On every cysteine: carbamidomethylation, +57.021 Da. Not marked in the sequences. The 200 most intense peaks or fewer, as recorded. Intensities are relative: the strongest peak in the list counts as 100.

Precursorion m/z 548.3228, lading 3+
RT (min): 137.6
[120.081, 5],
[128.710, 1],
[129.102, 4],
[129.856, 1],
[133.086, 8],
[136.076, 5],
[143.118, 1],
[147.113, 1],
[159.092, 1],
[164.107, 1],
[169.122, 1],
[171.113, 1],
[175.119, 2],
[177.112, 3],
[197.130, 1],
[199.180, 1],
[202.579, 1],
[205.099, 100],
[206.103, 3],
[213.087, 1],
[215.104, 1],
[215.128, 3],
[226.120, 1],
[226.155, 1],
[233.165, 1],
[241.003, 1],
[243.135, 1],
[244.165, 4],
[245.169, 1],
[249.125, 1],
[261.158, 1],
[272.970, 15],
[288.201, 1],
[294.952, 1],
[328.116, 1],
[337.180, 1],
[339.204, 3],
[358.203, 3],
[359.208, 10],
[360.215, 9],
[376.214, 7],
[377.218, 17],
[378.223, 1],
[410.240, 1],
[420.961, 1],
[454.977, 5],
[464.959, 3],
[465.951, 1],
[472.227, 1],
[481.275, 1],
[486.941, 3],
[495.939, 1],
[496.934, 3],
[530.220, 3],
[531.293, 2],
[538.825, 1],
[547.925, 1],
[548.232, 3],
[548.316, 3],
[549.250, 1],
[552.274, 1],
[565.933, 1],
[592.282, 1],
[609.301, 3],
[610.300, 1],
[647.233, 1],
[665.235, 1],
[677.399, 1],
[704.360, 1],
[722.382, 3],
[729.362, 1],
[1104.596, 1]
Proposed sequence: [Delta:H(2)C(2)]-AQLAAITLIIGTFER - 0.40
Precursor neutral mass: 1641.947 Da
Fragment ions:
120.081 → imm. F
175.119 → y1
226.120 → b2
339.204 → b3
410.240 → b4
481.275 → b5
552.274 → y4
592.282 → y5-NH3
609.301 → y5
610.300 → y5+i
677.399 → b7-H2O
722.382 → y6

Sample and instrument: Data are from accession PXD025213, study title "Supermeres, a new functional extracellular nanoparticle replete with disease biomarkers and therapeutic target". Organism(s): Homo sapiens. Proteins were cut into peptides with trypsin. For these measurements the instrument was Q Exactive Plus and fragmentation was done by HCD.